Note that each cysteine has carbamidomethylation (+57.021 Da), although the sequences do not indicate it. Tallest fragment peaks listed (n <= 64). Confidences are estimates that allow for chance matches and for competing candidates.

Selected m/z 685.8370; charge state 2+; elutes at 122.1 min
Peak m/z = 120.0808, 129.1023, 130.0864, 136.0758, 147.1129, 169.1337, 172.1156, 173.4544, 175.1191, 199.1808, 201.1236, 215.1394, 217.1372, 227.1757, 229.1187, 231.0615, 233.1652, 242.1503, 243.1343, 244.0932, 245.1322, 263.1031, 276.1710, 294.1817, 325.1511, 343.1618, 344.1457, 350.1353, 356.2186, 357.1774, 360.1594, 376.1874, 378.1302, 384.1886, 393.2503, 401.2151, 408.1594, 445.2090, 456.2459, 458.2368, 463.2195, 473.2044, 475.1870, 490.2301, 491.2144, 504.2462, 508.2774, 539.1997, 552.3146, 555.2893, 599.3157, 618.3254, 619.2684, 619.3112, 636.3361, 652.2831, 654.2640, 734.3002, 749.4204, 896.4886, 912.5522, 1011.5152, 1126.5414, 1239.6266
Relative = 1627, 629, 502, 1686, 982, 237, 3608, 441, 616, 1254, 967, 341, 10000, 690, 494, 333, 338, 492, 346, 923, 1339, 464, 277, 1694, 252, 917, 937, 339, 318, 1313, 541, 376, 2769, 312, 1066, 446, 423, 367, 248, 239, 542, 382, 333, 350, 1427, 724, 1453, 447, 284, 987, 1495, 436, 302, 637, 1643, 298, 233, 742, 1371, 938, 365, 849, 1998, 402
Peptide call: MLDDFIQDVFK
Confidence: near certain
Modifications: none; Calculated mass: 1369.6588 Da; Error: +0.5 ppm; Intensity explained: 69%; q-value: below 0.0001; Taxon: Fusobacterium nucleatum; Neutral mass: 1369.659 Da
Peak assignments: 147.1129 y1 | 294.1817 y2 | 393.2503 y3 | 508.2774 y4 | 636.3361 y5 | 749.4204 y6 | 896.4886 y7 | 1011.5152 y8 | 1126.5414 y9 | 1239.6266 y10 | 245.1322 b2 | 360.1594 b3 | 475.1870 b4 | 129.1023 y1-H2O | 130.0864 y1-NH3 | 276.1710 y2-H2O | 618.3254 y5-H2O | 619.3112 y5-NH3 | 217.1372 a2 | 201.1236 internal LD-CO | 229.1187 internal LD | 231.0615 internal DD | 242.1503 internal IQ | 244.0932 internal QD | 263.1031 internal DF | 343.1618 internal QDV | 344.1457 internal LDD | 357.1774 internal IQD | 376.1874 internal DFI | 378.1302 internal DDF | 456.2459 internal IQDV | 490.2301 internal QDVF | 491.2144 internal LDDF | 504.2462 internal DFIQ | 120.0808 Imm-F

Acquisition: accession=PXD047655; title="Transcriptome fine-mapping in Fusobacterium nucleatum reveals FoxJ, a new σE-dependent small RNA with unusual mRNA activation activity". This sample is of Fusobacterium nucleatum subsp. nucleatum ATCC 23726 origin. Sample conditions: strain: ATCC 23726; material: cells; genome: NZ_CP028109.1. The protein sample was treated with trypsin for digestion. Spectra from Orbitrap Fusion, fragmentation method HCD.